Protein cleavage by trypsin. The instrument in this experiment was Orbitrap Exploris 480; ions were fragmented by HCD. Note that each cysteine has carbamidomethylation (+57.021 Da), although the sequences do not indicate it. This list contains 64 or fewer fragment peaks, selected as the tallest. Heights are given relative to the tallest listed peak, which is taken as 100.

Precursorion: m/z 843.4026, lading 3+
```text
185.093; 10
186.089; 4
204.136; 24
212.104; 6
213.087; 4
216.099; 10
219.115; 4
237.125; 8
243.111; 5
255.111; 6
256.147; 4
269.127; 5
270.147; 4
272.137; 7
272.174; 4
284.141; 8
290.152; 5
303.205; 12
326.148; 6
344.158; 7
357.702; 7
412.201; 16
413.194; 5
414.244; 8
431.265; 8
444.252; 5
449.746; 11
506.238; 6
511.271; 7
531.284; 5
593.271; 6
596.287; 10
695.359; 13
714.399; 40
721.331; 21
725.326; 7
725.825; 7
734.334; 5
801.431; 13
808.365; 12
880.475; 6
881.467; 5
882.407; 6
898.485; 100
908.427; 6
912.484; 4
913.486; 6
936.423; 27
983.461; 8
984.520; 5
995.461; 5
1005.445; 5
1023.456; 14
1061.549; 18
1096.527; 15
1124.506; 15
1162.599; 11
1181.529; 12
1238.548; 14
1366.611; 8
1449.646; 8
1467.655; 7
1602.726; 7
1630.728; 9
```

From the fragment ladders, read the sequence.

Neutral precursor mass: 2527.186 Da, from m/z 843.4026 at charge 3+.

Beginning at water plus a proton (19.018), read the y ions from the C-terminus:
y2 204.136: +185.118 = perhaps G + K (order unknown)
y3 303.205: +99.069 = V
y4 431.265: +128.060 = Q
y6 714.399: +283.134 = perhaps P + W (order unknown)
y7 801.431: +87.032 = S
y8 898.485: +97.054 = P
y9 1061.549: +163.064 = Y
y10 1162.599: +101.050 = T
Taking the last y ion from MH+ leaves 1365.59 = an unread stretch

b series, read from the N-terminus, beginning at a proton (1.007):
b2 272.137: +271.130 = perhaps D + R (order unknown)
b4 506.238: +234.101 = perhaps A + Y, or F + S, or H + P (order unknown)
b5 593.271: +87.033 = S
b6 721.331: +128.060 = Q
b7 808.365: +87.034 = S
b8 936.423: +128.058 = Q
b9 1023.456: +87.033 = S
b10 1124.506: +101.050 = T
b11 1181.529: +57.023 = G
b12 1238.548: +57.019 = G
b13 1366.611: +128.063 = Q
b14 1467.655: +101.044 = T
b15 1630.728: +163.073 = Y

These steps get as far as [271.130][234.101]SQSQSTGGQTYPS[283.134]QV[185.118], leaving the gaps open.

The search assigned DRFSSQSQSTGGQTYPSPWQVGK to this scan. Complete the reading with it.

- DR: calculated 271.128, observed 271.130
- FS: calculated 234.100, observed 234.101
- PW: calculated 283.132, observed 283.134
- GK: calculated 185.116, observed 185.118
The whole peptide comes to 2527.173 Da, against 2527.186 measured.

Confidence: almost certain, 99%
Annotation: 185.093 is internal PS, 186.089 is internal GQ, 204.136 is y2, 216.099 is internal SQ, 243.111 is internal GGQ, 255.111 is b2-NH3, 256.147 is internal PW-CO, 272.137 is b2, 284.141 is internal PW, 303.205 is y3, 326.148 is internal QSQ-H2O, 344.158 is internal QSQ, 357.702 is y6^2, 412.201 is internal PWQ, 431.265 is y4, 449.746 is y8^2, 506.238 is b4, 511.271 is internal PWQV, 531.284 is y9^2, 593.271 is b5, 596.287 is internal PSPWQ, 695.359 is internal PSPWQV, 714.399 is y6, 721.331 is b6, 725.326 is b14-H2O^2, 725.825 is b14-NH3^2, 734.334 is b14^2, 801.431 is y7, 808.365 is b7, 880.475 is y8-H2O, 898.485 is y8, 908.427 is a8, 936.423 is b8, 995.461 is a9, 1005.445 is b9-H2O, 1023.456 is b9, 1061.549 is y9, 1124.506 is b10, 1162.599 is y10, 1181.529 is b11, 1238.548 is b12, 1366.611 is b13, 1449.646 is b14-H2O, 1467.655 is b14, 1602.726 is a15, 1630.728 is b15